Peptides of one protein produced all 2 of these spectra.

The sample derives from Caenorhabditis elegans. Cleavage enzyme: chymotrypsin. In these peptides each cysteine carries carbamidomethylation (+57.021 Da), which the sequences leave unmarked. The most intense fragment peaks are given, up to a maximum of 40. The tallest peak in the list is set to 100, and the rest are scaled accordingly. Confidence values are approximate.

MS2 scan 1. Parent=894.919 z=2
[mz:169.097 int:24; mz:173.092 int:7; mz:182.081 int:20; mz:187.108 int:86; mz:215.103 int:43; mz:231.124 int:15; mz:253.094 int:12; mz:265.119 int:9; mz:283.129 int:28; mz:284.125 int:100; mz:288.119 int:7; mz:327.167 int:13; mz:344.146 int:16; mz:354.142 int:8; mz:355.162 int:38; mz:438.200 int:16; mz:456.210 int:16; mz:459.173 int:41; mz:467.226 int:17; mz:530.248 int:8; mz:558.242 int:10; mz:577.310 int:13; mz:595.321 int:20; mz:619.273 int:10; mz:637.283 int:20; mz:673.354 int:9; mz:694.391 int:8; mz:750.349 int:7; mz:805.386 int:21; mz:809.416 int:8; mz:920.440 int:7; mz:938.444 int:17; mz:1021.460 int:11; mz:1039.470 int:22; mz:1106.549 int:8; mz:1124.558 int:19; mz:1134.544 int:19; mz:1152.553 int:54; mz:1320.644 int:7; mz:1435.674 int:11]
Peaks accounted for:
y1 +Y: 182.08
y2 +T: 283.13
y6: 637.28
b2 +DV: 215.10
b3 +E: 344.15
b4 +D: 459.17
b5 +V: 558.24
b9: 1039.47
b10 +L: 1152.55
b12 +PA: 1320.64
b13 +D: 1435.67
y2-H2O: 265.12
y6-H2O: 619.27
b7-H2O: 805.39
b9-H2O: 1021.46
b10-H2O: 1134.54
a2: 187.11
a5: 530.25
a10: 1124.56
internal-PA: 169.10
internal-AT: 173.09
internal-HD: 253.09
internal-PAD: 284.13
internal-DAT: 288.12
internal-HDT: 354.14
internal-PADA: 355.16
internal-PADAT: 456.21
internal-HDTL: 467.23
Putative peptide: DVEDVKHDTLPADATY [0.99]

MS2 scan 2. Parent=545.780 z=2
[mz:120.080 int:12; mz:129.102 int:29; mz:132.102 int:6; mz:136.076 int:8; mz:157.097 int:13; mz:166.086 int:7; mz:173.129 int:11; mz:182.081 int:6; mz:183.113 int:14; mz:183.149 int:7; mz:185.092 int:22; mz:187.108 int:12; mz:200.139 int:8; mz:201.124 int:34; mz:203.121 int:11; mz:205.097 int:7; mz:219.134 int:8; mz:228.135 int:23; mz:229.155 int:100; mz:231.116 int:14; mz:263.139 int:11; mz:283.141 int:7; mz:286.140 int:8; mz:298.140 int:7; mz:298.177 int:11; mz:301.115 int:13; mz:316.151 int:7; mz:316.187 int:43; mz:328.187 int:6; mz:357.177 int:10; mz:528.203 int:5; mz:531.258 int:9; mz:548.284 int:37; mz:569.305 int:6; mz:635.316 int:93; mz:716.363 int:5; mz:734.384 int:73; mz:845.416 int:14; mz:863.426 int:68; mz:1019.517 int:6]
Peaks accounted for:
y1 +F: 166.09
y4 +PRE: 548.28
y5 +S: 635.32
y6 +V: 734.38
y7 +E: 863.43
y9 +GV: 1019.52
b3 +AGV: 228.14
b4 +E: 357.18
y4-NH3: 531.26
y7-H2O: 845.42
a3: 200.14
internal-GV-CO: 129.10
internal-GV: 157.10
internal-SP: 185.09
internal-VS: 187.11
internal-GVE: 286.14
internal-EVS-H2O: 298.14
internal-EVS: 316.15
internal-VEV: 328.19
imm(F): 120.08
Putative peptide: AGVEVSPREF [0.99]

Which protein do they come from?
Peptidase_M16 domain-containing protein (ucr-2.1, G5EDD1).

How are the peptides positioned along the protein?
DVEDVKHDTLPADATY (150-165), AGVEVSPREF (375-384).

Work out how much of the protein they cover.
Covered: 26 of 424 residues = 6%.